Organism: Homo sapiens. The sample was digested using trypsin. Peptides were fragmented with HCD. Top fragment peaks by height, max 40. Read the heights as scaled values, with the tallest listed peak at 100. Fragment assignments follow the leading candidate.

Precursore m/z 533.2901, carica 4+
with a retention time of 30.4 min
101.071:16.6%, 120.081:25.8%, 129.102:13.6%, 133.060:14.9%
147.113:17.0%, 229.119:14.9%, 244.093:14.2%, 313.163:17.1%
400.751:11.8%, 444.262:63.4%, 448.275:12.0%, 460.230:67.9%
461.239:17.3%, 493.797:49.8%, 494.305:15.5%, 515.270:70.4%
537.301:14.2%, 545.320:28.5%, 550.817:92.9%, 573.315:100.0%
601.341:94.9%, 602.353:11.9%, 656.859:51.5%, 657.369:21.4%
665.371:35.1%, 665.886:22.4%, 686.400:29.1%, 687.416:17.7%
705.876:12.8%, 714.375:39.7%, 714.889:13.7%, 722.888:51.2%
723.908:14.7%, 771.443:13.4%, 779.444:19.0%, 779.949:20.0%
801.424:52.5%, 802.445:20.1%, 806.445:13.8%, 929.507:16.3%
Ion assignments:
mz,ion
101.071,immonium Q
120.081,immonium F
129.102,y1-H2O
147.113,y1
229.119,internal LD
244.093,internal DQ
313.163,b2
400.751,y7^2
444.262,y8^2
460.230,b3
493.797,y9^2
545.320,a4
550.817,y10^2
573.315,b4
601.341,y11^2
656.859,y12-NH3^2
665.371,y12^2
686.400,b5
714.375,y13-NH3^2
722.888,y13^2
801.424,b6
Putative peptide: [Acetyl]-RNFILDQTNVSAAAQRRK
Estimated probability: 99%
Runners-up: none in contention
Calculated monoisotopic mass: 2129.1454 Da
Observed mass: 2129.131 Da